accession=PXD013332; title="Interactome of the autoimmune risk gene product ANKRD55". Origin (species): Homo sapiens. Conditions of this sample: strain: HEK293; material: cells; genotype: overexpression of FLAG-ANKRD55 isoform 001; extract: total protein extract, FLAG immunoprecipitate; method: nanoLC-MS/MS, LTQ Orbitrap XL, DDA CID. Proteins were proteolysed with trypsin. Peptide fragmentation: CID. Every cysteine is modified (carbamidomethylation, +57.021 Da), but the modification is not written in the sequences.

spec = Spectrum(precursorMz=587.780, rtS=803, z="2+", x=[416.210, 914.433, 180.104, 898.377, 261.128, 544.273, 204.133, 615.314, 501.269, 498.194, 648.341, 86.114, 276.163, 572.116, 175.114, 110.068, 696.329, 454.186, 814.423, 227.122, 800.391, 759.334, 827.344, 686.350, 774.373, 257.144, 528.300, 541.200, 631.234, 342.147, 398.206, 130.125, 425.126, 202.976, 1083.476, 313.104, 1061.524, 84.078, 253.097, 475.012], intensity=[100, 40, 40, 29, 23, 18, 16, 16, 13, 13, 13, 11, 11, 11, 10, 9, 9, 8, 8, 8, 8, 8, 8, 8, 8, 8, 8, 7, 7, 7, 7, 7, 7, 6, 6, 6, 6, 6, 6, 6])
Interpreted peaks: 204.133 y2, 261.128 b2, 398.206 y4-H2O, 416.210 y4, 544.273 y5, 615.314 y6, 686.350 y7, 759.334 b7, 800.391 y8, 914.433 y9
Assignment: IM(ox)NNAAQPDGK
Certainty: very high
Modified residues: oxidation on M2
Calculated mass: 1173.5448 Da
Explained intensity: 44%
Bond coverage: 7 of 10
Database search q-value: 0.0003
Measured neutral mass: 1173.545 Da
Order not shown by the fragments: I1-M2, P8-D9, G10-K11